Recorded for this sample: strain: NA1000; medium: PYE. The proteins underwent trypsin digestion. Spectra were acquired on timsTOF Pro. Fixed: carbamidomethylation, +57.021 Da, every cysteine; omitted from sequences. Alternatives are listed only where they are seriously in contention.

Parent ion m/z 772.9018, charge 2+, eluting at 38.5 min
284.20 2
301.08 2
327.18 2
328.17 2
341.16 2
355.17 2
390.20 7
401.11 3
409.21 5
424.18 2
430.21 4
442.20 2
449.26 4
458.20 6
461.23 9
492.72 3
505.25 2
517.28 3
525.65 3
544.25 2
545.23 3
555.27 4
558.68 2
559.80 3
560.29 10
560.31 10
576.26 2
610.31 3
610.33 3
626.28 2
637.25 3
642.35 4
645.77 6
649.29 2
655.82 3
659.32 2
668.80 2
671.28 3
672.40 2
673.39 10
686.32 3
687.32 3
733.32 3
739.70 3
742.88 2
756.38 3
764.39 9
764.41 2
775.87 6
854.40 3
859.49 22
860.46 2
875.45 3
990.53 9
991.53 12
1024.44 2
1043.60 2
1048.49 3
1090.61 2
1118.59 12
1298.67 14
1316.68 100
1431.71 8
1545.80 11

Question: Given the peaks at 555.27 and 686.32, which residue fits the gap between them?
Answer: Taking the difference yields 131.05, in agreement with methionine (M), residue mass 131.04.

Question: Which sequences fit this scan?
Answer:
1. LDPTQMSVIVAGDAK - 99%

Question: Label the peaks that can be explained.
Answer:
* 1316.68 = y13
* 859.49 = y9
* 1298.67 = y13-H2O
* 1118.59 = y11
* 673.39 = y7
* 560.31 = y6
* 461.23 = y5
* 990.53 = y10
* 764.39 = precursor-NH3++
* 1431.71 = y14
* 390.20 = y4
* 458.20 = int(PTQM)
* 409.21 = b4-H2O
* 555.27 = b5
* 559.80 = y11++
* 854.40 = b8-H2O
* 545.23 = int(PTQMS)
* 686.32 = b6
* 284.20 = int(IVA)

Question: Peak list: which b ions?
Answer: b5 and b6.

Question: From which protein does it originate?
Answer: Peptidase, M16 family (CCNA_03699, A0A0H3CC94), residues 904 to 918.

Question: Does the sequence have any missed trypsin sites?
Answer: No missed cleavages.